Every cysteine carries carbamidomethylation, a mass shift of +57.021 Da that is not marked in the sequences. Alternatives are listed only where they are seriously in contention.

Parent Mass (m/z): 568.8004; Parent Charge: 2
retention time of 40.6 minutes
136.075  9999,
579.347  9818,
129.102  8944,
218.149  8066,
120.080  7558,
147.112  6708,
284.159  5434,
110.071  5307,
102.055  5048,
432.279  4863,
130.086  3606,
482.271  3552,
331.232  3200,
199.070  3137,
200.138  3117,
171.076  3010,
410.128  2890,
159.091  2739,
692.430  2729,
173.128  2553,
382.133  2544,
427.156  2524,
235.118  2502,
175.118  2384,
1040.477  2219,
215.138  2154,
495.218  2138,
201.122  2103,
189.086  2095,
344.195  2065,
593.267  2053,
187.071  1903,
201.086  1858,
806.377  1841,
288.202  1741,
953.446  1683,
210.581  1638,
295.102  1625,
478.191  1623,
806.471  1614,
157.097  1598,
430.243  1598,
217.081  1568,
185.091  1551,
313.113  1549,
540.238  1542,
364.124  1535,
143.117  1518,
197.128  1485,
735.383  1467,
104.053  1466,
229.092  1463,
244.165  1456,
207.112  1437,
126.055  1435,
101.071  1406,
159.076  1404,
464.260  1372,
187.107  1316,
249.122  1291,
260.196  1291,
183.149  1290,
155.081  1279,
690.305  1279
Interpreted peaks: y1 at 147.11; y2 at 218.15; y3 at 331.23; y4 at 432.28; y5 at 579.35; y6 at 692.43; y7 at 806.47; b2 at 217.08; y1-H2O at 129.10; y1-NH3 at 130.09; y2-H2O at 200.14; y2-NH3 at 201.12; b2-H2O at 199.07; b3-H2O at 313.11; b4-H2O at 427.16; b5-H2O at 540.24; a1 at 102.06; a2 at 189.09; immonium F at 120.08
Possible peptides:
1) ESNNIFTIAK - 0.99
Modifications: none | Calculated mass: 1135.5873 Da | Error: -1.0 ppm | Matched intensity: 45% | Bond coverage: 8 of 9 | Observed mass: 1135.586 Da | Termini: one end was not made by the enzyme

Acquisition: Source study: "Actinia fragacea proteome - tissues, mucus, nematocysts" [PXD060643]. The sample under study is from Actinia fragacea. Protease: trypsin. Acquisition: HCD on Q Exactive HF.